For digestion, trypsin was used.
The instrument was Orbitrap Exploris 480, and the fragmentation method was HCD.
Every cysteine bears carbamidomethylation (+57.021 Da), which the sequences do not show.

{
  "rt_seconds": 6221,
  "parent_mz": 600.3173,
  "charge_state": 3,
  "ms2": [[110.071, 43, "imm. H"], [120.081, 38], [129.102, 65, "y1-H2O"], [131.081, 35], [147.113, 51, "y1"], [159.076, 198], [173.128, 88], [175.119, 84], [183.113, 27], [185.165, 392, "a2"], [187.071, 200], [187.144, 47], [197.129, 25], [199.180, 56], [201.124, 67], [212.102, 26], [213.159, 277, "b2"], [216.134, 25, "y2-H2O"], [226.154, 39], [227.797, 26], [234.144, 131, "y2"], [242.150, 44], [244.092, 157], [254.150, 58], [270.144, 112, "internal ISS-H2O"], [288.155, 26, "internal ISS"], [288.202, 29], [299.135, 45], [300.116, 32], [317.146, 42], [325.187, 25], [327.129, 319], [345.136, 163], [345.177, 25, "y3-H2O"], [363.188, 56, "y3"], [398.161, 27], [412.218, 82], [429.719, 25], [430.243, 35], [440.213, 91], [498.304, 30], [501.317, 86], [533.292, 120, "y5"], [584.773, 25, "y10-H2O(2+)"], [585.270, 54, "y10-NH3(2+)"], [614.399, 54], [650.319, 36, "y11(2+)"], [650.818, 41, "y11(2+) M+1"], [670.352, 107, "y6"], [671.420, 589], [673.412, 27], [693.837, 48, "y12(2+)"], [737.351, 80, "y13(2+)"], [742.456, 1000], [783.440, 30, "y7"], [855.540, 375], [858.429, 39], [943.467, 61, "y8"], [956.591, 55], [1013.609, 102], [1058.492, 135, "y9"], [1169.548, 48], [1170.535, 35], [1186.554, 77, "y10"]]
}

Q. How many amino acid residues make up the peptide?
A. 16 amino acid residues.

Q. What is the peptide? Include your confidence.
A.
- VLISSLQDCLHGIESK [0.99]

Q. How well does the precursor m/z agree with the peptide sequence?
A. Using the theoretical m/z of 600.3171, one obtains an error of +0.3 ppm.

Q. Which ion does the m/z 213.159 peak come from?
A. m/z 213.159 is identified as b2, representing the first 2 residues (VL), charge 1+.

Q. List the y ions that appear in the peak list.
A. y1, y2, y3, y5, y6, y7, y8, y9, y10, y11, y12 and y13.